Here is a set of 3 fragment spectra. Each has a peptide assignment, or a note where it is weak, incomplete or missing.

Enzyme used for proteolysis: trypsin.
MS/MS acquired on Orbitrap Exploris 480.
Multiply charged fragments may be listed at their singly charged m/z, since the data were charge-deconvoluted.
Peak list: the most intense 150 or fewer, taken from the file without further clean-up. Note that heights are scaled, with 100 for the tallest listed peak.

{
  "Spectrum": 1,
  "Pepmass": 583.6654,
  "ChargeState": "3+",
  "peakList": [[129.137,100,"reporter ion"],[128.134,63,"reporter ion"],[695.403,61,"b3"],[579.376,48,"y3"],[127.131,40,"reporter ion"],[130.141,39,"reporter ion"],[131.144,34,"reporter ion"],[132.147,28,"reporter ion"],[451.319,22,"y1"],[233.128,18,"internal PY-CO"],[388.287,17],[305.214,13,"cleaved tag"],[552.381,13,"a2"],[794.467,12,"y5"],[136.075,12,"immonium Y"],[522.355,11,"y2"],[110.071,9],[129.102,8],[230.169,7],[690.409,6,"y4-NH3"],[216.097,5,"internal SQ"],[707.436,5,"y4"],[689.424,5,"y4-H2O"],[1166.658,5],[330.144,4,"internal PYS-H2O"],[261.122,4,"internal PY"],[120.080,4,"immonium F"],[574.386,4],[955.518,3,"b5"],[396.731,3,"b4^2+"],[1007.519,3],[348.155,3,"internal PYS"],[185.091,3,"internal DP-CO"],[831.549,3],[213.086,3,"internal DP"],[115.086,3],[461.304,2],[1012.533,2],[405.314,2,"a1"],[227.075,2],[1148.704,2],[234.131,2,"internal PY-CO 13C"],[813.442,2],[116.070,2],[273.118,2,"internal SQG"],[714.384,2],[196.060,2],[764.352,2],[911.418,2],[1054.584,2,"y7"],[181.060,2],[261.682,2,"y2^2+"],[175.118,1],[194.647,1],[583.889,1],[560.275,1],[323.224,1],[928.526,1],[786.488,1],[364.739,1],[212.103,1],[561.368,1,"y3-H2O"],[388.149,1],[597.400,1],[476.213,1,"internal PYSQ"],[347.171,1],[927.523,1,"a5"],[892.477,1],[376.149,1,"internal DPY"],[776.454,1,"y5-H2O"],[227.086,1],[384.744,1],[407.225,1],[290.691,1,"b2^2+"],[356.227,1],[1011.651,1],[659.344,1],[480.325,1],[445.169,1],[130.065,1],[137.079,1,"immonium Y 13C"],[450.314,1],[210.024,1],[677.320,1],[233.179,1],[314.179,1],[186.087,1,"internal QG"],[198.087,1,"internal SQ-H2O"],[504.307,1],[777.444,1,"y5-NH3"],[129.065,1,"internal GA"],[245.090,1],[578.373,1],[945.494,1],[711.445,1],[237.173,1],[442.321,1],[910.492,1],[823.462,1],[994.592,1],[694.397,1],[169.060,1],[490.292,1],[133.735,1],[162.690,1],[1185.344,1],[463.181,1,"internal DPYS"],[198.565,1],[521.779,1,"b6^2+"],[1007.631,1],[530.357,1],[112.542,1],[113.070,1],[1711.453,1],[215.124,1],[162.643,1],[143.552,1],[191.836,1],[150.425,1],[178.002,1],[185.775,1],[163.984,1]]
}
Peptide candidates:
1. K(tmtpro)FDPYSQGAK(tmtpro) - 80%
2. (tmtpro)-KFDPYSQGAK(tmtpro) - 15%
Precursor neutral mass: 1747.974 Da

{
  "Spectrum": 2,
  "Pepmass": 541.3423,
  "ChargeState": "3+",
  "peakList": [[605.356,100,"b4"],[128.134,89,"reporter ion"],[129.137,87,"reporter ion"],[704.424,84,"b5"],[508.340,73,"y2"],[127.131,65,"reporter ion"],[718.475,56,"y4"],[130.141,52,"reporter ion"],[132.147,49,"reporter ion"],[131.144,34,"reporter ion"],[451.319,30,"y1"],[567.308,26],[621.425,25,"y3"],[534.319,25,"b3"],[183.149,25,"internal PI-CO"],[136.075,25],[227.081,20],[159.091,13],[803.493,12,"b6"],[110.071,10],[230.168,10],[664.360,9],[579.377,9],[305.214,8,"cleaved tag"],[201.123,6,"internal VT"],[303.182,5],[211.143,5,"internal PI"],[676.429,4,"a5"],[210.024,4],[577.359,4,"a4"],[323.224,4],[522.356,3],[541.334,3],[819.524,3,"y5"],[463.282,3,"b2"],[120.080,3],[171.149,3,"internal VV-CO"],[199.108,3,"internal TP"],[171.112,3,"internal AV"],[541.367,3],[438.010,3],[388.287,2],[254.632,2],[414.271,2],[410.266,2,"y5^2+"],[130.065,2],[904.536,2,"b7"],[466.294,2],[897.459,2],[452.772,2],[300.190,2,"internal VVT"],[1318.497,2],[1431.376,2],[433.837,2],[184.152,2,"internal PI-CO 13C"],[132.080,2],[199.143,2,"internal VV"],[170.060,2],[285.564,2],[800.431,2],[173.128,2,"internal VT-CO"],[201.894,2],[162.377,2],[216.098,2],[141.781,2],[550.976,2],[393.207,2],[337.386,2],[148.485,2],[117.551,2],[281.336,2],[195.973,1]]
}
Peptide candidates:
1. (tmtpro)-GTAAVVTPIGK(tmtpro) - 99%
PTMs: a TMTpro tag on the N-terminus and a TMTpro tag on K11
Chemical formula: C61[13C]14H130N14[15N]4O20
Precursor error: -0.6 ppm
Explained intensity: 81%
Precursor neutral mass: 1621.005 Da

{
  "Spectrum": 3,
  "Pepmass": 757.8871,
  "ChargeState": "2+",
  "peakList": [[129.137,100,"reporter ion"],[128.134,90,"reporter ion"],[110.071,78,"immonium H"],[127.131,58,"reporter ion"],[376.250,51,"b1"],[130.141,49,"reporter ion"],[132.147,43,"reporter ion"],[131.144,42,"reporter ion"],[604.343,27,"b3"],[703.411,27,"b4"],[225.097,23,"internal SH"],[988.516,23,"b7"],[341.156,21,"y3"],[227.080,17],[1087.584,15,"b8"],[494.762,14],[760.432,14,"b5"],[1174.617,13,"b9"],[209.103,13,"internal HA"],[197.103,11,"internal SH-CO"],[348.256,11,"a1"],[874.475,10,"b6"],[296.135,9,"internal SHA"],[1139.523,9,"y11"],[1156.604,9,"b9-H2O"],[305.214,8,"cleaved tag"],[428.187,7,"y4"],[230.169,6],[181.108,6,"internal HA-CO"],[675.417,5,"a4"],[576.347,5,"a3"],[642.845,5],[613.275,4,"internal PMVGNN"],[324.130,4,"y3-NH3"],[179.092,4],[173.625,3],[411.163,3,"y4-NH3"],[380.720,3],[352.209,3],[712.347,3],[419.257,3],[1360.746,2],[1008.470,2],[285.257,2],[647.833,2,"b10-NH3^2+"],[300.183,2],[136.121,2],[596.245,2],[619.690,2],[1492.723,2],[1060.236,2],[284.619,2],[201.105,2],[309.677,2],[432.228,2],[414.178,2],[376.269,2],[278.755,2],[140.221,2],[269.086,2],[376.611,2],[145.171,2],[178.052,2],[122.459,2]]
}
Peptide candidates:
1. (tmtpro)-APMVGNNVSHAN - 99%
PTMs: a TMTpro tag on the N-terminus
Chemical formula: C57[13C]7H104N18[15N]2O20S
Precursor error: -2.3 ppm
Explained intensity: 88%
Precursor neutral mass: 1513.760 Da